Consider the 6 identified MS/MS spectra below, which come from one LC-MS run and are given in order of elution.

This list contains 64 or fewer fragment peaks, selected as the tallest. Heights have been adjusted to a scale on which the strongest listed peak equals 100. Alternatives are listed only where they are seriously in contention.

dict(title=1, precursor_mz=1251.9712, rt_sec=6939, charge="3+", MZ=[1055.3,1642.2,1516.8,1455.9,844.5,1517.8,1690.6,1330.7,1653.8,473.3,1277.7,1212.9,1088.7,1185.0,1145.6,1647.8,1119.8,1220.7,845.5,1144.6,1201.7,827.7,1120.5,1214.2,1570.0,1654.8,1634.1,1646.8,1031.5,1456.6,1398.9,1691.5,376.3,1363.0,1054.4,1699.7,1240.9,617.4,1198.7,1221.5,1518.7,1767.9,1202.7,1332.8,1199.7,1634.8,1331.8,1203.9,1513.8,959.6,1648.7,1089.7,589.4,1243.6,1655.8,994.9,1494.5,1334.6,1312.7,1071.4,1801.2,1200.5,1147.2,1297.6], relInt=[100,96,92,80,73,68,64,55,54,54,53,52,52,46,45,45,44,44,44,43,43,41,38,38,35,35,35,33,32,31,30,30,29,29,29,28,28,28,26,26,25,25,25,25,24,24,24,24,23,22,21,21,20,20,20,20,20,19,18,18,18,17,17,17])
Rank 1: (+229.16)-QDGSPSTELVSGGSDNQVIHWEIEDNQLLK(+229.16) 99%
PTMs: a TMT 6/10/11-plex tag on the N-terminus and a TMT 6/10/11-plex tag on K30
Elemental formula: C156[13C]8H259N41[15N]2O57
Precursor mass error: +0.5 ppm
Protein: Elongator complex protein 2 (ELP2, Q6IA86)
Order not shown by the fragments: Q1-D2, G3-S4, P5-E8, S11-D15, N16-V18, W21-E22, N26-L29
Peaks accounted for: 376.3 (y1); 473.3 (b2); 589.4 (a4); 617.4 (b4); 827.7 (y11²⁺); 844.5 (y5); 845.5 (y5+i); 959.6 (y6); 994.9 (b18²⁺); 1031.5 (b8); 1054.4 (y15²⁺); 1088.7 (y7); 1089.7 (y7+i); 1119.8 (b20²⁺); 1144.6 (b9); 1201.7 (y8); 1202.7 (y8+i); 1212.9 (y19²⁺ or b21²⁺); 1243.6 (b10); 1312.7 (b11-H2O or y9-H2O); 1330.7 (b11 or y9); 1455.9 (b25²⁺); 1513.8 (b14-H2O); 1516.8 (y10); 1517.8 (y10+i); 1646.8 (b15); 1653.8 (y11); 1654.8 (y11+i)

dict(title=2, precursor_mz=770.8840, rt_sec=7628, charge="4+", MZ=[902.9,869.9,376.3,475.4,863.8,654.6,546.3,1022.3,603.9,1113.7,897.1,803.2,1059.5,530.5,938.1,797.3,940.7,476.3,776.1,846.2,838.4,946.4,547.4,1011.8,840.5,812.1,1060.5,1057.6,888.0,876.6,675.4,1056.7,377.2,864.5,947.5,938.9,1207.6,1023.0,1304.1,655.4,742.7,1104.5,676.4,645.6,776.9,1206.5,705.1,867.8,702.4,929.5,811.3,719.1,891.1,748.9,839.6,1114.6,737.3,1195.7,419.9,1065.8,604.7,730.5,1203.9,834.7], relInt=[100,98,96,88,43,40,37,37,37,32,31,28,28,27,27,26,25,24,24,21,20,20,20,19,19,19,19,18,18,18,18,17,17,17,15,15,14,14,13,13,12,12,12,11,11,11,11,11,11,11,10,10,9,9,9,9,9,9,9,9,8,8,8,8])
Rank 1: (+229.16)-QIAC(+57.02)DELFTNEAEEYSLYEAVK(+229.16) 99%
PTMs: a TMT 6/10/11-plex tag on the N-terminus, carbamidomethylation on C4 and a TMT 6/10/11-plex tag on K22
Elemental formula: C131[13C]8H212N28[15N]2O46S
Precursor mass error: -1.1 ppm
Protein: Ubiquitin thioesterase otulin (OTULIN, Q96BN8)
Order not shown by the fragments: Q1-C4, D5-E6, T9-E11
Peaks accounted for: 376.3 (y1); 377.2 (y1+i); 419.9 (y5²⁺); 475.4 (y2); 476.3 (y2+i); 546.3 (y3); 603.9 (b8²⁺); 675.4 (y4); 702.4 (b4); 730.5 (y10²⁺); 776.1 (b11²⁺); 811.3 (b12²⁺); 838.4 (y5); 839.6 (y5+i); 938.1 (y14²⁺); 940.7 (b14²⁺); 946.4 (b6); 947.5 (b6+i); 1022.3 (b15²⁺); 1059.5 (b7); 1060.5 (b7+i); 1065.8 (b16²⁺); 1203.9 (b18²⁺); 1206.5 (b8); 1304.1 (b20²⁺)

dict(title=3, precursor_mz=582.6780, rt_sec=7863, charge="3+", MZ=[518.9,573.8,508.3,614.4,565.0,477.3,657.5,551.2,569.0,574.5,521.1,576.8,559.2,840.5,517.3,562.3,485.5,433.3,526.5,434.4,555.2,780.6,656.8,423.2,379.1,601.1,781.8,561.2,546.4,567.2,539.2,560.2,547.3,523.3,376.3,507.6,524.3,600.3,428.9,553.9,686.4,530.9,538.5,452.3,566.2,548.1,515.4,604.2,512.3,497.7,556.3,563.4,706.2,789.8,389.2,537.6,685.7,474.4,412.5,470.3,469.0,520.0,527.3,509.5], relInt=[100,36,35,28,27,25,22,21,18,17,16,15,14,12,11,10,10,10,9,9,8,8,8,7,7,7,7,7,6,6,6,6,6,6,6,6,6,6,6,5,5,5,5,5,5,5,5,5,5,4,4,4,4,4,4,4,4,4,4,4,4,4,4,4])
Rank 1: (+229.16)-FVPIIGIAM(+15.99)PLSSR 90%
PTMs: a TMT 6/10/11-plex tag on the N-terminus and oxidation on M9
Elemental formula: C78[13C]4H137N18[15N]O20S
Precursor mass error: +0.5 ppm
Protein: Sacsin (SACS, Q9NZJ4)
Order not shown by the fragments: F1-I4, I5-I7, P10-R14
Peaks accounted for: 485.5 (b7²⁺); 521.1 (b8²⁺); 559.2 (y5); 560.2 (y5+i); 576.8 (parent-H2O³⁺); 686.4 (b4)

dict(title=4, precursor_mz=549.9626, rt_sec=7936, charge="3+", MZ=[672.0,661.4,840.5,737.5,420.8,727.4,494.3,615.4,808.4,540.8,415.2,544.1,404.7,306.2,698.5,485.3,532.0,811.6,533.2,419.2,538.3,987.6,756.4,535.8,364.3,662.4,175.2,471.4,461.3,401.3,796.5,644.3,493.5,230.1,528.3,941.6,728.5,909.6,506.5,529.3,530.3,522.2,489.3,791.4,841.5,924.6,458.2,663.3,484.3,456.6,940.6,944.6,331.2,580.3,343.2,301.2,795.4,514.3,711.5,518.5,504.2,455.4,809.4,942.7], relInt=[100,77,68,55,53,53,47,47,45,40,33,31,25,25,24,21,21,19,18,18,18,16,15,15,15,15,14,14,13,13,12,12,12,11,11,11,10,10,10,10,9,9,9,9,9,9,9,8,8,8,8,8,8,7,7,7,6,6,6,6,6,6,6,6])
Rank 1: (+229.16)-DLPGDLFNQLMR 99%
PTMs: a TMT 6/10/11-plex tag on the N-terminus
Elemental formula: C70[13C]4H119N18[15N]O21S
Precursor mass error: +0.4 ppm
Protein: Trafficking protein particle complex subunit 13 (TRAPPC13, A5PLN9)
Order not shown by the fragments: D1-L2, P3-D5, N8-Q9
Peaks accounted for: 175.2 (y1); 306.2 (y2); 331.2 (y5²⁺); 404.7 (y6²⁺); 419.2 (y3); 420.8 (b6²⁺); 458.2 (b2); 461.3 (y7²⁺); 485.3 (b7-H2O²⁺); 494.3 (b7²⁺); 538.3 (y9-H2O²⁺ or b3-NH3); 544.1 (parent-H2O³⁺); 615.4 (b9²⁺); 661.4 (y5); 662.4 (y5+i); 672.0 (b10²⁺); 727.4 (b5); 728.5 (b5+i); 737.5 (b11²⁺); 791.4 (y6-NH3); 808.4 (y6); 809.4 (y6+i); 840.5 (b6); 841.5 (b6+i); 987.6 (b7)

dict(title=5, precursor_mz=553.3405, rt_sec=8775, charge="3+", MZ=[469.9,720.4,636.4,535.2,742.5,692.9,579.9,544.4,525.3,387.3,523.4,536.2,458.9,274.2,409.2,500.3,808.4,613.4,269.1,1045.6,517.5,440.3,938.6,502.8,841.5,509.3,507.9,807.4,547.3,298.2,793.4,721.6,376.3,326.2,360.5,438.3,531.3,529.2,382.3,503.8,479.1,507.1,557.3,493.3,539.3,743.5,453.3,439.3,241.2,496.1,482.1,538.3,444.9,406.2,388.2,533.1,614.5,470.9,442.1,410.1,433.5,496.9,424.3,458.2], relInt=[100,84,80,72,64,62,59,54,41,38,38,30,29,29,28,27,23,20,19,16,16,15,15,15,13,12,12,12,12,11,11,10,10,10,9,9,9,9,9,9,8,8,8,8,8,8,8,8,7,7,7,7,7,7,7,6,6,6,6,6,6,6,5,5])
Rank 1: (+229.16)-VEVYPVELLLVR 99%
PTMs: a TMT 6/10/11-plex tag on the N-terminus
Elemental formula: C76[13C]4H133N16[15N]O20
Precursor mass error: -1.2 ppm
Protein: Ubiquitin carboxyl-terminal hydrolase 11 (USP11, P51784)
Order not shown by the fragments: V1-E2, V11-R12
Peaks accounted for: 274.2 (y2); 387.3 (y3); 388.2 (y3+i); 440.3 (b2-H2O); 458.2 (b2); 458.9 (b6²⁺); 469.9 (y8²⁺); 500.3 (y4); 523.4 (b7²⁺); 539.3 (b3-H2O); 557.3 (b3); 579.9 (b8²⁺); 613.4 (y5); 614.5 (y5+i); 636.4 (b9²⁺); 692.9 (b10²⁺); 720.4 (b4); 721.6 (b4+i); 742.5 (y6 or b11²⁺); 841.5 (y7); 938.6 (y8); 1045.6 (b7)

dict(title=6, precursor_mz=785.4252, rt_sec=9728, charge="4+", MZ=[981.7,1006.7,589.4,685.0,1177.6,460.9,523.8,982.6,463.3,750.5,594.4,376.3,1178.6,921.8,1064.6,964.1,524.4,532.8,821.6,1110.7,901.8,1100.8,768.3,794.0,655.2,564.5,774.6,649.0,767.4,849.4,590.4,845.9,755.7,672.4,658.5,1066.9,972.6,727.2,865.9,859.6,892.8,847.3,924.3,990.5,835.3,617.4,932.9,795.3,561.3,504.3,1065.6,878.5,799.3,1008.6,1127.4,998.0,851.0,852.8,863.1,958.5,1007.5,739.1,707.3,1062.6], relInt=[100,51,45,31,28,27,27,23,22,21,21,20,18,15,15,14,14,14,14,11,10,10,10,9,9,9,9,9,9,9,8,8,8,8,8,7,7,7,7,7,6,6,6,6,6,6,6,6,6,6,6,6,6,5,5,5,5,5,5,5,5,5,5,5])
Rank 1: (+229.16)-NTNVYVSGLPPDITVDEFIQLMSK(+229.16) 90%
PTMs: a TMT 6/10/11-plex tag on the N-terminus and a TMT 6/10/11-plex tag on K24
Elemental formula: C136[13C]8H230N30[15N]2O43S
Precursor mass error: -0.2 ppm
Protein: 17S U2 SnRNP complex component HTATSF1 (HTATSF1, O43719)
Order not shown by the fragments: N1-V4, Y5-S7, P10-T14, V15-Q20
Peaks accounted for: 376.3 (y1); 463.3 (y2); 532.8 (b8²⁺); 589.4 (b9²⁺); 594.4 (y3); 658.5 (b4); 707.3 (y4); 851.0 (b14²⁺); 972.6 (y15-H2O²⁺); 981.7 (y15²⁺); 990.5 (b7-NH3); 1064.6 (b8); 1065.6 (b8+i); 1066.9 (y17²⁺); 1177.6 (b9); 1178.6 (b9+i)

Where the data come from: Origin (species): Homo sapiens. The sample: fraction: 17. Proteins were cut into peptides with trypsin. Peptides were fragmented with CID and the spectra were recorded on Orbitrap Fusion Lumos. Fragment masses are of low resolution, good to about 0.5 m/z.